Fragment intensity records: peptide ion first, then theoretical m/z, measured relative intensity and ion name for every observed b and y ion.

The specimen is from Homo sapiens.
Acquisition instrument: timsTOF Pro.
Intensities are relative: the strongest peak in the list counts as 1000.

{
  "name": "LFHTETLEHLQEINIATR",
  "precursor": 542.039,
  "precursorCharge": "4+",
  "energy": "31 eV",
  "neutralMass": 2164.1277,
  "msms": {"276.167": [530, "y2"], "347.204": [584, "y3"], "398.219": [503, "b3"], "460.288": [530, "y4"], "554.775": [627, "b9++"], "574.331": [1000, "y5"], "597.833": [481, "y10++"], "628.309": [200, "b5"], "662.354": [481, "y11++"], "675.346": [481, "b11++"], "729.357": [373, "b6"], "739.867": [438, "b12++"], "796.409": [368, "b13++"], "842.441": [308, "b7"], "853.431": [508, "b14++"], "971.483": [357, "b8"]}
}

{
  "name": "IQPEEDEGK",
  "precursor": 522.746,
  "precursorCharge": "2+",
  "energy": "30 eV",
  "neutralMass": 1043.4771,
  "msms": {"204.134": [869, "y2"], "448.204": [588, "y4"], "577.246": [404, "y5"], "706.289": [614, "y6"], "803.342": [938, "y7"], "841.357": [597, "b7"], "931.400": [1000, "y8"]}
}

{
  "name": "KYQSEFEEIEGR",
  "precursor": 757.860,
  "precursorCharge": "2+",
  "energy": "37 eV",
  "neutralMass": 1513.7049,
  "msms": {"361.183": [452, "y3"], "420.224": [159, "b3"], "603.310": [760, "y5"], "636.299": [423, "b5"], "732.352": [255, "y6"], "783.367": [226, "b6"], "879.421": [505, "y7"], "912.410": [1000, "b7"], "1008.463": [336, "y8"], "1095.495": [192, "y9"], "1154.536": [317, "b9"], "1223.554": [404, "y10"], "1386.617": [212, "y11"]}
}

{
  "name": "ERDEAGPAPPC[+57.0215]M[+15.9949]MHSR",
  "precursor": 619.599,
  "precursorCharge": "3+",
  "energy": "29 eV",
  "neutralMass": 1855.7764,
  "msms": {"378.170": [562, "b7++"], "399.210": [411, "y3"], "401.178": [748, "b3"], "419.162": [523, "y6++"], "516.215": [434, "y8++"], "530.221": [326, "b4"], "530.250": [291, "y4"], "601.258": [430, "b5"], "658.279": [264, "b6"], "677.286": [438, "y5"], "728.810": [267, "y13++"], "755.332": [260, "b7"], "826.369": [1000, "b8"], "837.316": [236, "y6"], "841.840": [632, "b15++"], "934.369": [240, "y7"], "1031.422": [539, "y8"], "1102.459": [248, "y9"]}
}

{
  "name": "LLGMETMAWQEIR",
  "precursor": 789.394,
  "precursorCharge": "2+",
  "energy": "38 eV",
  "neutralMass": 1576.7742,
  "msms": {"284.197": [845, "b3"], "288.203": [262, "y2"], "415.237": [864, "b4"], "545.304": [757, "y4"], "731.383": [952, "y5"], "802.421": [689, "y6"], "847.405": [87, "b8"], "933.461": [1000, "y7"], "1034.509": [184, "y8"], "1163.551": [650, "y9"], "1294.592": [107, "y10"], "1351.613": [689, "y11"]}
}

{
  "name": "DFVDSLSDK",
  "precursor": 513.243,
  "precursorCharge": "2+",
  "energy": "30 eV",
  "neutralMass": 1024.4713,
  "msms": {"262.140": [473, "y2"], "263.103": [575, "b2"], "349.172": [416, "y3"], "462.256": [217, "y4"], "549.288": [442, "y5"], "664.315": [947, "y6"], "763.383": [1000, "y7"]}
}

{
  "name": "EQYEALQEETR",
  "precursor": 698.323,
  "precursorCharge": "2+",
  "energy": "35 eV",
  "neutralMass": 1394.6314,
  "msms": {"258.108": [408, "b2"], "405.209": [723, "y3"], "421.172": [366, "b3"], "534.252": [657, "y4"], "550.214": [329, "b4"], "621.251": [465, "b5"], "662.310": [517, "y5"], "775.394": [1000, "y6"], "846.432": [939, "y7"], "975.474": [601, "y8"], "1120.479": [169, "b9"], "1138.537": [451, "y9"]}
}

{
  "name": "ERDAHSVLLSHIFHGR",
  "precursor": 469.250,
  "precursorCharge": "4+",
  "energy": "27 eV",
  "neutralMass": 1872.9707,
  "msms": {"305.141": [731, "b5++"], "348.657": [573, "b6++"], "369.199": [363, "y3"], "383.709": [807, "y6++"], "398.191": [883, "b7++"], "401.178": [491, "b3"], "427.225": [977, "y7++"], "472.215": [562, "b4"], "483.767": [918, "y8++"], "516.268": [1000, "y4"], "609.274": [409, "b5"], "629.352": [521, "y5"], "696.306": [398, "b6"], "766.411": [625, "y6"], "795.374": [421, "b7"], "853.443": [766, "y7"], "908.458": [228, "b8"], "966.527": [170, "y8"], "1021.543": [322, "b9"]}
}

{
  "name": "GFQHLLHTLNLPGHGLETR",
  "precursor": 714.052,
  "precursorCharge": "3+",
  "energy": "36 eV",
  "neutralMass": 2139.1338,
  "msms": {"417.224": [1000, "b7++"], "433.728": [794, "y8++"], "467.748": [703, "b8++"], "470.215": [491, "b4"], "518.293": [485, "y4"], "524.290": [515, "b9++"], "575.315": [854, "y5"], "581.312": [673, "b10++"], "583.299": [558, "b5"], "637.854": [182, "b11++"], "654.357": [667, "y12++"], "696.383": [285, "b6"], "712.374": [352, "y6"], "714.891": [721, "b13++"], "722.886": [643, "y13++"], "769.395": [655, "y7"], "779.428": [448, "y14++"], "811.931": [715, "b15++"], "833.442": [327, "b7"], "835.970": [558, "y15++"], "866.448": [497, "y8"], "868.473": [55, "b16++"], "904.500": [497, "y16++"], "932.995": [794, "b17++"], "979.532": [709, "y9"], "1093.575": [563, "y10"], "1206.659": [533, "y11"], "1274.700": [406, "b11"], "1307.707": [339, "y12"]}
}

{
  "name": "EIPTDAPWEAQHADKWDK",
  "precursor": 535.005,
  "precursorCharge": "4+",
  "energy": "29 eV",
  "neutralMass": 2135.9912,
  "msms": {"448.219": [690, "y3"], "450.222": [1000, "y7++"], "549.770": [810, "y9++"], "576.314": [481, "y4"], "614.291": [563, "y10++"], "627.298": [386, "b6"], "691.341": [494, "y5"], "707.331": [557, "y11++"], "724.351": [63, "b7"], "755.857": [728, "y12++"], "762.378": [146, "y6"], "781.350": [709, "b14++"], "848.889": [494, "y14++"], "899.413": [513, "y15++"], "899.437": [709, "y7"], "938.437": [127, "b16++"], "1098.533": [316, "y9"], "1227.575": [354, "y10"]}
}

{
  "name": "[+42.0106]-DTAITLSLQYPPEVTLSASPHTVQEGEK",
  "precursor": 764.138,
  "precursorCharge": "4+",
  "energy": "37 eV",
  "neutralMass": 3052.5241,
  "msms": {"657.345": [421, "b6"], "790.394": [587, "y7"], "856.429": [554, "y16++"], "857.461": [248, "b8"], "927.453": [752, "y8"], "1132.576": [1000, "b21++"], "1389.695": [223, "b26++"]}
}

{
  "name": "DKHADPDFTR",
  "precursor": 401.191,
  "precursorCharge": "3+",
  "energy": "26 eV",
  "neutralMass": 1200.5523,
  "msms": {"423.235": [905, "y3"], "452.225": [571, "b4"], "538.262": [524, "y4"], "567.252": [381, "b5"], "635.315": [1000, "y5"], "821.379": [532, "y7"]}
}

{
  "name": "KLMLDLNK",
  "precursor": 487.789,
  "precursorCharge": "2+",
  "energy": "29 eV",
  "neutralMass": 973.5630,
  "msms": {"242.186": [103, "b2"], "261.156": [116, "y2"], "373.227": [105, "b3"], "374.240": [193, "y3"], "486.311": [227, "b4"], "489.267": [228, "y4"], "601.338": [222, "b5"], "602.351": [397, "y5"], "714.422": [164, "b6"], "733.391": [1000, "y6"], "828.465": [95, "b7"], "846.475": [583, "y7"]}
}

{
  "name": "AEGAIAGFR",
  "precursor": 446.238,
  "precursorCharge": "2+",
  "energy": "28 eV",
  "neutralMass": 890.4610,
  "msms": {"379.209": [583, "y3"], "442.230": [694, "b5"], "450.246": [796, "y4"], "563.330": [713, "y5"], "634.367": [1000, "y6"], "691.389": [759, "y7"], "820.431": [194, "y8"]}
}